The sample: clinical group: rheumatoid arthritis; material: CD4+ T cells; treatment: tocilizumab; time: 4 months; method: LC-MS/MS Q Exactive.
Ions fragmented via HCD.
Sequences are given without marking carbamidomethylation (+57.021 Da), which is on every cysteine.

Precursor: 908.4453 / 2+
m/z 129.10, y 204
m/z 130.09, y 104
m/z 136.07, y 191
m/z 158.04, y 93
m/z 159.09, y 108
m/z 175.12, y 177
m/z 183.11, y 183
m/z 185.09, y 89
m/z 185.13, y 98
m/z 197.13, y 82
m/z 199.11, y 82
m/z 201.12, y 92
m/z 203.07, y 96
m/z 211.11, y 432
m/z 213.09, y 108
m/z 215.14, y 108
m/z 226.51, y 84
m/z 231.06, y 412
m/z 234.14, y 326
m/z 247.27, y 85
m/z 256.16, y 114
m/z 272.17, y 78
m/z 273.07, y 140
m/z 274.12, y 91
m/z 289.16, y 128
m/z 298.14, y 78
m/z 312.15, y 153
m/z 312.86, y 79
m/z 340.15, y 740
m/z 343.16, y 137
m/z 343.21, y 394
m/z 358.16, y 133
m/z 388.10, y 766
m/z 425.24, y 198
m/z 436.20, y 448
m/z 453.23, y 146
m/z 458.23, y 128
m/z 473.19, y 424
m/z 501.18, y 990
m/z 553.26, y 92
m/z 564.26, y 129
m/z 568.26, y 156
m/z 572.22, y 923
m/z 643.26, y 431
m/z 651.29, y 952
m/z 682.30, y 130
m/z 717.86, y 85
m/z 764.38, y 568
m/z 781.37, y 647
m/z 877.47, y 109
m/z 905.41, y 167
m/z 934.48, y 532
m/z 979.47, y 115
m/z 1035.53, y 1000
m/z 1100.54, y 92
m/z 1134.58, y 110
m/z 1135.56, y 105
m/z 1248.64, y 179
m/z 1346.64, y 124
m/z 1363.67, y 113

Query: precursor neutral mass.
1814.876 Da, found by subtracting 1.00728 from the m/z and multiplying the difference by 2.

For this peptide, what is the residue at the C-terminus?
That is lysine (K).

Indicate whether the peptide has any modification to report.
Yes, namely cyclisation to pyroglutamate on the N-terminus.

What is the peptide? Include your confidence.
(pyro)-QVELDNVTGLLSQSDSK, probability 90%

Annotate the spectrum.
234.14  y_2
436.20  y_4
564.26  y_5
651.29  y_6
764.38  y_7
877.47  y_8
934.48  y_9
1035.53  y_10
1248.64  y_12
1363.67  y_13
211.11  b_2
340.15  b_3
453.23  b_4
568.26  b_5
682.30  b_6
781.37  b_7
129.10  y_1-H2O
130.09  y_1-NH3
1346.64  y_13-NH3
183.11  a_2
312.15  a_3
425.24  a_4
201.12  int VT
203.07  int SD
358.16  int ELD

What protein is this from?
Myosin-9 (MYH9, P35579), residues 1279 to 1295.

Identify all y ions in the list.
y2, y4, y5, y6, y7, y8, y9, y10, y12 and y13.